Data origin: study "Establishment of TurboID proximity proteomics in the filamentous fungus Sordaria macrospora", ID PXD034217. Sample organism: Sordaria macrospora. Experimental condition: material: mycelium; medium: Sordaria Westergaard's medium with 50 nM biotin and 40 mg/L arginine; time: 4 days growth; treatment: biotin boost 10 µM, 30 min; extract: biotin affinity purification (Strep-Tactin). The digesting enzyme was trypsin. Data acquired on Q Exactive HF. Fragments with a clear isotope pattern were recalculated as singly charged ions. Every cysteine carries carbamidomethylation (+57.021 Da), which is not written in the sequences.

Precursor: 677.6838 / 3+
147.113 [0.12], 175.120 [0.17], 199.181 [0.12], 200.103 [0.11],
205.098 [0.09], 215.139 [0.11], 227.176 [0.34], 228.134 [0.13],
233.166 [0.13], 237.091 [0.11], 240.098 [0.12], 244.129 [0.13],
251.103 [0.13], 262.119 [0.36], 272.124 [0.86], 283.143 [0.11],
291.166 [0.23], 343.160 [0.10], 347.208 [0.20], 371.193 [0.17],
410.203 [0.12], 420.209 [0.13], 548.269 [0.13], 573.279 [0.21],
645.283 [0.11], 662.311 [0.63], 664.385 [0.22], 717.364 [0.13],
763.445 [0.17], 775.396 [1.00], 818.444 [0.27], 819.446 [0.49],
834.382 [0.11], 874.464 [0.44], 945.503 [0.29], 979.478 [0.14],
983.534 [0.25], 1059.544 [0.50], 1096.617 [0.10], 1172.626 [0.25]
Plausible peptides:
1. GDVVSTTAQINAVINQESGK (prob. 99%)
Mods: none | Molecular formula: C84H143N25O33 | Precursor mass error: +0.8 ppm | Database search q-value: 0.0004 | Protein match: Fatty acid synthase subunit beta (SMACR_00840, A0A8S8ZKQ6) | Precursor neutral mass: 2030.030 Da | Order not shown by the fragments: G1-V3, S5-Q9, S18-G19
Labelled peaks:
147.113 → y1
291.166 → y3
420.209 → y4
548.269 → y5
662.311 → y6
775.396 → y7
874.464 → y8
945.503 → y9
1059.544 → y10
1172.626 → y11
272.124 → b3
371.193 → b4
645.283 → y6-NH3
244.129 → a3
200.103 → internal AQ
228.134 → internal IN